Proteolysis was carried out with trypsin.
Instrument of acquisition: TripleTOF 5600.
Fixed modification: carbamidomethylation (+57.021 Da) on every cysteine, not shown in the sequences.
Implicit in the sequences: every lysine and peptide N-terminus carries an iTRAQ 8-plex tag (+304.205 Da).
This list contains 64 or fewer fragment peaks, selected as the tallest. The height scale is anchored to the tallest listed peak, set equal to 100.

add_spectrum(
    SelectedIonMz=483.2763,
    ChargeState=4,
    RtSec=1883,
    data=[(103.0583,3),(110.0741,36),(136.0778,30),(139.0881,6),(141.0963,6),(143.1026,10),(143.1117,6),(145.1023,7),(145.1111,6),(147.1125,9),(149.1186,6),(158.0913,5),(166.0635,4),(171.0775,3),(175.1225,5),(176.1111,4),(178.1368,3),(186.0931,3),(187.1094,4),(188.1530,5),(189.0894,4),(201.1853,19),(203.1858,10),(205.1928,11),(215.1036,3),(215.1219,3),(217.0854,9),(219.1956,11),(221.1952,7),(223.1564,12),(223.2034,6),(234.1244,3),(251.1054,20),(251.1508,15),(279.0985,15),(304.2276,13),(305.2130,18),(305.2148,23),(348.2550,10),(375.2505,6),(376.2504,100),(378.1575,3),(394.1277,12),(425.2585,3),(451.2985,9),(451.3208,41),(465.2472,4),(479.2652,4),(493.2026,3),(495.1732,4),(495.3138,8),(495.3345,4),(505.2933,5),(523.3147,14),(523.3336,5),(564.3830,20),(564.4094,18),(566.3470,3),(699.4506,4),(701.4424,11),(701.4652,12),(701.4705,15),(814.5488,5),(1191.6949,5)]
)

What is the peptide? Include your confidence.
AFTDYDVIHLK
Conf.: 0.99

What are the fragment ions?
376.2504  b1
451.3208  y1
110.0741  Imm-H
136.0778  Imm-Y
305.2148  cleaved tag
251.1054  int. DY-CO
305.2130  y5^3
564.4094  y2
279.0985  int. DY
251.1508  int. IH
523.3147  b2
701.4652  y3
394.1277  int. DYD
223.1564  int. IH-CO
348.2550  a1
495.3138  a2
814.5488  y4
1191.6949  y7
465.2472  int. DVIH
495.1732  int. TDYD
187.1094  int. DV-CO
215.1036  int. DV

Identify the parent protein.
EGF domain-specific O-linked N-acetylglucosamine transferase (EOGT, A0ABI7W5S2), residues 300 to 310.

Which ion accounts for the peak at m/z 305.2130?
m/z 305.2130: y5^3, the last 5 residues (VIHLK), charge 3+.

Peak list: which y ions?
y1, y2, y3, y4, y5 and y7.